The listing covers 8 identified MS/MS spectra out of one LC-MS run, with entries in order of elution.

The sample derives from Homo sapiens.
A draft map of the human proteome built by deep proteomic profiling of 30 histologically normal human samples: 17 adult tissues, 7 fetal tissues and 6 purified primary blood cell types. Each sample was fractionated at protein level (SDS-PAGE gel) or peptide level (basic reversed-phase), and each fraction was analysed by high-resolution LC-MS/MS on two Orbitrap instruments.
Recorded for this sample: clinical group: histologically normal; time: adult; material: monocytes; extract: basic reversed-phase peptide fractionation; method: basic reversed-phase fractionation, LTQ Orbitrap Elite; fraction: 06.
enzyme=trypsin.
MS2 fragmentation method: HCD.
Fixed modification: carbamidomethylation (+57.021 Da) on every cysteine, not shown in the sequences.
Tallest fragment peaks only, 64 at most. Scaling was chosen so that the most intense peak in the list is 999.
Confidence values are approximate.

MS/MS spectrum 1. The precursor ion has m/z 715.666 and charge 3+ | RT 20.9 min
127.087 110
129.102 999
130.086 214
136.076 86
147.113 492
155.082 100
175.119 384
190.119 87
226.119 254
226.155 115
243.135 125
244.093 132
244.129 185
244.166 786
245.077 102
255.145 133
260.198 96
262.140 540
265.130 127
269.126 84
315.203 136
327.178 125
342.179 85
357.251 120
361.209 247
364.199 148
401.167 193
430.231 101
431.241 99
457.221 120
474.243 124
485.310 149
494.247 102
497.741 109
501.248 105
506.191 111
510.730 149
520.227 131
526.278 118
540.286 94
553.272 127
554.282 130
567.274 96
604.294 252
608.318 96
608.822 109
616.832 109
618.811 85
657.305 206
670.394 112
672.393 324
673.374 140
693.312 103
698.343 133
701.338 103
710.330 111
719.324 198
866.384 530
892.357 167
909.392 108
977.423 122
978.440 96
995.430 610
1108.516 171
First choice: (+43.01)-KNNHQEDKIEFDNEVDK
Match confidence: 99%
Mods: carbamylation on the N-terminus; Neutral mass: 2143.976 Da; Order not shown by the fragments: K1-H4, Q5-D7, N13-E14
Identified fragments:
* 129.102 = y1-H2O
* 995.430 = y8
* 262.140 = y2
* 866.384 = y7
* 147.113 = y1
* 604.294 = y5
* 361.209 = y3
* 130.086 = y1-NH3
* 719.324 = y6
* 244.129 = y2-H2O
* 1108.516 = y9
* 892.357 = b7-NH3
* 510.730 = b8-NH3^2+
* 520.227 = b4-NH3
* 977.423 = y8-H2O
* 506.191 = internal EFDN
* 909.392 = b7
* 567.274 = b9-NH3^2+
* 978.440 = y16-H2O^2+
* 618.811 = y10^2+
* 269.126 = b4^2+

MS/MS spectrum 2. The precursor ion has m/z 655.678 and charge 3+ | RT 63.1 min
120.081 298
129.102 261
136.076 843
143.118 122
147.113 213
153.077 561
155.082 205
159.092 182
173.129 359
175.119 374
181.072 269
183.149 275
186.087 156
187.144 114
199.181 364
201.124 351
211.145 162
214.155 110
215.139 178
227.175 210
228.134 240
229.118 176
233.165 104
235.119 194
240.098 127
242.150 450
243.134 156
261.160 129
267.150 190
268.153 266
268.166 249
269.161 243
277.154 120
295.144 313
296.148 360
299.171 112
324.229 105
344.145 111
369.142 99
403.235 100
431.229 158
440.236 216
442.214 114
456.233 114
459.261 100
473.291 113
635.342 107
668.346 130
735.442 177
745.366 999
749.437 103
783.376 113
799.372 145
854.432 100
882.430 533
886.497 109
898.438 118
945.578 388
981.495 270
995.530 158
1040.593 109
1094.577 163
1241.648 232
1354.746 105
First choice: (+43.01)-HPGIYLFLVHPNEMVR
Match confidence: 99%
Mods: carbamylation on the N-terminus; Neutral mass: 1964.012 Da; Order not shown by the fragments: P2-L6, P11-V15
Identified fragments:
* 745.366 = y6
* 136.076 = Y immonium
* 153.077 = a1
* 882.430 = y7
* 175.119 = y1
* 120.081 = F immonium
* 981.495 = y8
* 181.072 = b1
* 268.166 = internal PGI
* 1241.648 = y10
* 1094.577 = y9
* 431.229 = internal PGIY

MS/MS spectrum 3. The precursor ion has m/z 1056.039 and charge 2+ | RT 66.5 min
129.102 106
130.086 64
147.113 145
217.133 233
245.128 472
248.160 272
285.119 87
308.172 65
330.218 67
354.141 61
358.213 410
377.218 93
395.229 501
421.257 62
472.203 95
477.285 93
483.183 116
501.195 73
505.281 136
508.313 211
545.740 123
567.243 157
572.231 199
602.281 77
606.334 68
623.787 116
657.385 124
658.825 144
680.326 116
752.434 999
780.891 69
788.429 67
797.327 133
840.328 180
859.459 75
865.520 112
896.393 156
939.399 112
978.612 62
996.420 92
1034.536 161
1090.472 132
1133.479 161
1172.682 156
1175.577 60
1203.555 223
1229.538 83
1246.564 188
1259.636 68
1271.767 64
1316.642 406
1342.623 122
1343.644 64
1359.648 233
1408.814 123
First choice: (+43.01)-GPSSEAMHVGHLIPFIFTK
Match confidence: 99%
Mods: carbamylation on the N-terminus; Neutral mass: 2110.063 Da; Order not shown by the fragments: G1-S3, S4-E5, P14-F15
Identified fragments:
* 752.434 = y6
* 395.229 = y3
* 245.128 = internal PF
* 358.213 = internal IPF
* 248.160 = y2
* 1359.648 = b13
* 217.133 = internal PF-CO
* 508.313 = y4
* 572.231 = b6
* 1246.564 = b12
* 840.328 = b8
* 1133.479 = b11
* 567.243 = b11^2+
* 1172.682 = y10
* 147.113 = y1
* 505.281 = internal PFIF
* 1408.814 = y12
* 483.183 = b5-H2O
* 680.326 = b13^2+
* 623.787 = b12^2+
* 939.399 = b9
* 865.520 = y7
* 129.102 = y1-H2O
* 472.203 = internal PSSEA
* 377.218 = y3-H2O
* 996.420 = b10
* 285.119 = b3
* 501.195 = b5
* 308.172 = internal GHL
* 130.086 = y1-NH3
* 421.257 = internal GHLI
* 354.141 = b4-H2O

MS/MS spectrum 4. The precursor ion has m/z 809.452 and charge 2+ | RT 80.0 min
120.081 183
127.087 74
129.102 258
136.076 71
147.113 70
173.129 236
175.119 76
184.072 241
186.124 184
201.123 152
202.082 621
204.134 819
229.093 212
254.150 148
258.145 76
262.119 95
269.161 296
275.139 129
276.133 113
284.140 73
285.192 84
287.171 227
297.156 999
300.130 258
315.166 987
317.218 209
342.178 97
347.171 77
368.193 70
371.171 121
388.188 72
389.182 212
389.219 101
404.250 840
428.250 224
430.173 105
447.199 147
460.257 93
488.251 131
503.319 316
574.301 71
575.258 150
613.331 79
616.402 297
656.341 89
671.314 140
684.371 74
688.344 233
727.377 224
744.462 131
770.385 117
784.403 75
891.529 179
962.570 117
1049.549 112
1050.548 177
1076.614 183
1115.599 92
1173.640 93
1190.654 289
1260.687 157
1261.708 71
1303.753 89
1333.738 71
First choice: (+43.01)-ASLINNAFQLVSIGK
Match confidence: 99%
Mods: carbamylation on the N-terminus; Neutral mass: 1616.889 Da; Order not shown by the fragments: A1-S2
Identified fragments:
* 297.156 = b3-H2O
* 315.166 = b3
* 404.250 = y4
* 204.134 = y2
* 202.082 = b2
* 503.319 = y5
* 616.402 = y6
* 1190.654 = y11
* 300.130 = internal NNA
* 129.102 = y1-H2O
* 184.072 = b2-H2O
* 173.129 = internal SL-CO
* 287.171 = a3
* 727.377 = b7
* 428.250 = b4
* 229.093 = internal NN
* 317.218 = y3
* 186.124 = y2-H2O
* 1076.614 = y10
* 120.081 = F immonium
* 891.529 = y8
* 201.123 = internal SL
* 447.199 = internal NNAF
* 744.462 = y7
* 962.570 = y9
* 276.133 = internal FQ
* 389.219 = internal FQL
* 342.178 = internal INN
* 460.257 = internal AFQL
* 656.341 = b6
* 347.171 = internal AFQ
* 258.145 = internal SIG
* 147.113 = y1

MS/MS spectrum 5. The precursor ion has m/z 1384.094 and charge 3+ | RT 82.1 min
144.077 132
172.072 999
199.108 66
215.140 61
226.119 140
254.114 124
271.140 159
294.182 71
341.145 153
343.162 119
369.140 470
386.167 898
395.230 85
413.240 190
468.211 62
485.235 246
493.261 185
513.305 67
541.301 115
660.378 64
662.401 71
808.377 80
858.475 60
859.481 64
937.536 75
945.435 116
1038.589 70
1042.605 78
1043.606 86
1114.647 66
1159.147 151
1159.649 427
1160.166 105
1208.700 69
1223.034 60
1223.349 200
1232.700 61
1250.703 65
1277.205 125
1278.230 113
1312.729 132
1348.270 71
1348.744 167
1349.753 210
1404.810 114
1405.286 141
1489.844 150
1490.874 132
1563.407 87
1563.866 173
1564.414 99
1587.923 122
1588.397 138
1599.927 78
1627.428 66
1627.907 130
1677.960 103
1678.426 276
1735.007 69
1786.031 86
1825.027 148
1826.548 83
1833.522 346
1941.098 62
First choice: (+43.01)-QVDVPTLTGAFGILAAHVPTLQVLRPGLVVVHAEDGTTSK
Match confidence: 90%
Mods: carbamylation on the N-terminus; Neutral mass: 4149.260 Da; Order not shown by the fragments: P5-L7, G9-A10, G12-I13, P19-V31, A33-D35, G36-K40
Identified fragments:
* 172.072 = b1
* 386.167 = b3
* 369.140 = b3-NH3
* 1833.522 = y36^2+
* 485.235 = b4
* 413.240 = internal PTLT
* 493.261 = y5
* 271.140 = b2
* 1159.147 = y22^2+
* 1489.844 = y29^2+
* 1825.027 = y36-NH3^2+
* 1312.729 = y25^2+
* 144.077 = a1
* 1277.205 = y24^2+
* 254.114 = b2-NH3
* 945.435 = y9
* 541.301 = internal PTLTGA
* 1404.810 = y27^2+
* 1677.960 = y33^2+
* 1563.407 = y30^2+
* 808.377 = y8
* 1348.270 = y26^2+
* 1208.700 = y23^2+
* 1627.428 = y32^2+
* 199.108 = internal PT
* 468.211 = b4-NH3
* 215.140 = internal TL

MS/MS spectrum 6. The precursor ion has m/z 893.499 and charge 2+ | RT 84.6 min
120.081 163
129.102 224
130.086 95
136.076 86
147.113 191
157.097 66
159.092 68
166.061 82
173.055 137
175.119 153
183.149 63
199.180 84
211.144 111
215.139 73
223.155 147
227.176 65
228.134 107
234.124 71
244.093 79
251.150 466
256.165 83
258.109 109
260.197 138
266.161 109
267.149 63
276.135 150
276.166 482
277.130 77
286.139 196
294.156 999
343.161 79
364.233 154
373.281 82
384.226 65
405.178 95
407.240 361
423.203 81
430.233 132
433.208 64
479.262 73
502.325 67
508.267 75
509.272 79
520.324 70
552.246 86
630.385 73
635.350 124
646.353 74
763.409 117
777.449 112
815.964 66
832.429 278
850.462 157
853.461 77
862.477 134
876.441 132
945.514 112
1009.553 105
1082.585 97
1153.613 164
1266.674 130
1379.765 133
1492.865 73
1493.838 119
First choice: (+43.01)-LHLLDQVFFQELLK
Match confidence: 99%
Mods: carbamylation on the N-terminus; Neutral mass: 1784.983 Da; Order not shown by the fragments: none
Identified fragments:
* 294.156 = b2
* 251.150 = internal HL
* 407.240 = b3
* 129.102 = a1
* 147.113 = y1
* 120.081 = F immonium
* 364.233 = internal HLL
* 276.135 = internal FQ
* 223.155 = internal HL-CO
* 260.197 = y2
* 862.477 = b7
* 1379.765 = y11
* 1266.674 = y10
* 635.350 = b5
* 763.409 = b6
* 777.449 = y6
* 266.161 = a2
* 258.109 = internal QE
* 228.134 = internal QV
* 1009.553 = b8
* 405.178 = internal FQE
* 130.086 = y1-NH3
* 552.246 = internal FFQE
* 199.180 = internal LL-CO
* 373.281 = y3
* 423.203 = internal FFQ
* 244.093 = internal DQ
* 343.161 = internal DQV
* 479.262 = internal HLLD
* 630.385 = y5
* 520.324 = b4
* 502.325 = y4
* 157.097 = b1
* 227.176 = internal LL

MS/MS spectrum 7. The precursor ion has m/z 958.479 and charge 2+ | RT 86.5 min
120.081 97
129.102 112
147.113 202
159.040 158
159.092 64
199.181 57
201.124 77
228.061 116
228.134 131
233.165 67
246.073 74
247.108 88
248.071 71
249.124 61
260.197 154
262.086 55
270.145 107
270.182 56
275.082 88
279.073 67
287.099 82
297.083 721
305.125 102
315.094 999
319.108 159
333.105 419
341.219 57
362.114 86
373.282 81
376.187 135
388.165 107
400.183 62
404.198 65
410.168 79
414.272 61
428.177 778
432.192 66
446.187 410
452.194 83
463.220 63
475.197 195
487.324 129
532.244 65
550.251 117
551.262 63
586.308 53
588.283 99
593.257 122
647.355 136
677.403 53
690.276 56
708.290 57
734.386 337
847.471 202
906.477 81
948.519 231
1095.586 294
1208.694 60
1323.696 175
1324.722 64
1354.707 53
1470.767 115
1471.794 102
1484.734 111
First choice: (+43.01)-DSSLFDIFTLSCNLLK
Match confidence: 99%
Mods: carbamylation on the N-terminus; Neutral mass: 1914.943 Da; Order not shown by the fragments: none
Identified fragments:
* 315.094 = b3-H2O
* 428.177 = b4-H2O
* 333.105 = b3
* 446.187 = b4
* 734.386 = y6
* 1095.586 = y9
* 948.519 = y8
* 147.113 = y1
* 847.471 = y7
* 475.197 = internal LSCN
* 1323.696 = y11
* 159.040 = b1
* 260.197 = y2
* 647.355 = y5
* 376.187 = internal LFD
* 228.134 = internal NL
* 487.324 = y4
* 593.257 = b5
* 228.061 = b2-H2O
* 1470.767 = y12
* 129.102 = y1-H2O
* 388.165 = internal CNL
* 120.081 = F immonium
* 275.082 = internal CN
* 362.114 = internal SCN
* 373.282 = y3
* 201.124 = internal SL
* 246.073 = b2
* 248.071 = internal SC
* 463.220 = internal SLFD
* 249.124 = internal FT
* 341.219 = internal NLL
* 708.290 = b6
* 690.276 = b6-H2O

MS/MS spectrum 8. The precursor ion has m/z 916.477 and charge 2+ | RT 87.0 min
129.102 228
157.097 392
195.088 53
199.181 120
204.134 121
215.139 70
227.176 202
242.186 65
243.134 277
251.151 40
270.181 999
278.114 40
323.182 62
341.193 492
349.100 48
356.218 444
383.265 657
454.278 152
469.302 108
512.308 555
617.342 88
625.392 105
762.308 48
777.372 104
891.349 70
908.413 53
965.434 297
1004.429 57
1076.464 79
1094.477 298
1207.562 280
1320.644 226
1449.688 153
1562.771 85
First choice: (+43.01)-IILEIIEGMCYLHGK
Match confidence: 99%
Mods: carbamylation on the N-terminus; Neutral mass: 1830.939 Da; Order not shown by the fragments: G14-K15
Identified fragments:
* 270.181 = b2
* 383.265 = b3
* 512.308 = b4
* 341.193 = y3
* 356.218 = internal ILE
* 157.097 = b1
* 1094.477 = y9
* 965.434 = y8
* 1207.562 = y10
* 243.134 = internal LE
* 129.102 = a1
* 1320.644 = y11
* 227.176 = internal IL
* 1449.688 = y12
* 454.278 = y4
* 204.134 = y2
* 199.181 = internal IL-CO
* 469.302 = internal ILEI
* 625.392 = b5
* 777.372 = y6
* 617.342 = y5
* 1562.771 = y13
* 1076.464 = y9-H2O
* 215.139 = internal LE-CO
* 242.186 = a2
* 323.182 = y3-H2O
* 195.088 = internal HG
* 908.413 = y7
* 349.100 = internal GMC
* 251.151 = internal LH